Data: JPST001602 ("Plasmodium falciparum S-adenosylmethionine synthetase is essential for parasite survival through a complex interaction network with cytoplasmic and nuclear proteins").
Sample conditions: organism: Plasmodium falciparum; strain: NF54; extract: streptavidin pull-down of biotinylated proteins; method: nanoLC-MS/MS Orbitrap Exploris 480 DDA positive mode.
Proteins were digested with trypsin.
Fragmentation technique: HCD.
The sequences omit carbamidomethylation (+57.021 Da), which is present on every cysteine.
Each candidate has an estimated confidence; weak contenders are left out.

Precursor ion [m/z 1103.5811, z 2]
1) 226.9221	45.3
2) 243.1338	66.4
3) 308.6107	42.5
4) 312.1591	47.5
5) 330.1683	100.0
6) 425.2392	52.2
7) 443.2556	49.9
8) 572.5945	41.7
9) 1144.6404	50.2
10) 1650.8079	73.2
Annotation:
y11	1144.64
y15	1650.81
b2	243.13
b3	330.17
b4	443.26
b3-H2O	312.16
b4-H2O	425.24
Likeliest peptide: IESLIYDDIEASQDIAAVLK, probable, 90%
Precursor mass error: +2.7 ppm
Explained intensity: 77%
Bonds covered: 5 of 19
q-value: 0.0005
Observed mass: 2205.148 Da
Termini: one end was not made by the enzyme